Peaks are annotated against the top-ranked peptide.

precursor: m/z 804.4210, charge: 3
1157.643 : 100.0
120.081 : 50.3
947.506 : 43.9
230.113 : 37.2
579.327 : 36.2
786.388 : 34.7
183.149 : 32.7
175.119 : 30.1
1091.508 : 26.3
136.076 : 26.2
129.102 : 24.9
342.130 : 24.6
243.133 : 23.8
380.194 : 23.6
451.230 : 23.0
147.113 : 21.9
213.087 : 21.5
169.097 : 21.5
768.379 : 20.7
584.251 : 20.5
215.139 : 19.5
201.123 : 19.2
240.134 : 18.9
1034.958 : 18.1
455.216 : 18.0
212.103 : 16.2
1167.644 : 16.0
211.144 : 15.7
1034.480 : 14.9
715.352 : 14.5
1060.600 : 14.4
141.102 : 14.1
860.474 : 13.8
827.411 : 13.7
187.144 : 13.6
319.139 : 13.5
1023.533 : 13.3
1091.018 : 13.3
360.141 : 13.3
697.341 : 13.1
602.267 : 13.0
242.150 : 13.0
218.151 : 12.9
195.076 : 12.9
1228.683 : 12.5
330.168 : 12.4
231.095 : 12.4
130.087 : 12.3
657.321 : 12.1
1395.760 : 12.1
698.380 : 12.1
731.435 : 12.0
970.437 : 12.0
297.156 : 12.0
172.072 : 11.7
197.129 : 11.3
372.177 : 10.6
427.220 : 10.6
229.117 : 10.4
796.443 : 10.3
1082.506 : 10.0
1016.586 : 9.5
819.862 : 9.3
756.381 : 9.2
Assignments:
| m/z | ion |
|---|---|
| 147.113 | y1+ |
| 218.151 | y2+ |
| 731.435 | y7+ |
| 860.474 | y8+ |
| 947.506 | y9+ |
| 1060.600 | y10+ |
| 1157.643 | y11+ |
| 579.327 | y11++ |
| 1228.683 | y12+ |
| 231.095 | b2+ |
| 360.141 | b3+ |
| 602.267 | b5+ |
| 715.352 | b6+ |
| 786.388 | b7+ |
| 129.102 | y1-H2O+ |
| 130.087 | y1-NH3+ |
| 201.123 | y2-NH3+ |
| 213.087 | b2-H2O+ |
| 342.130 | b3-H2O+ |
| 455.216 | b4-H2O+ |
| 584.251 | b5-H2O+ |
| 697.341 | b6-H2O+ |
| 768.379 | b7-H2O+ |
| 141.102 | internal-AP-CO |
| 169.097 | internal-AP |
| 183.149 | internal-PL-CO |
| 211.144 | internal-PL |
| 212.103 | internal-AGT-H2O |
| 215.139 | internal-EL-CO |
| 229.117 | internal-EV |
| 230.113 | internal-AGT |
| 240.134 | internal-APA |
| 243.133 | internal-EL |
| 297.156 | internal-PAAG |
| 330.168 | internal-LSE |
| 372.177 | internal-ELE |
| 427.220 | internal-PLSE |
Rank 1: ETELELAPAAGTAPLSETEVALAK (prob. 99%)
Calculated mass: 2410.2479 Da; Backbone bonds with an ion: 13 of 23; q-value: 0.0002

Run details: Sample conditions: strain: H9c2. Cleavage enzyme: trypsin. How were the ions fragmented? By HCD.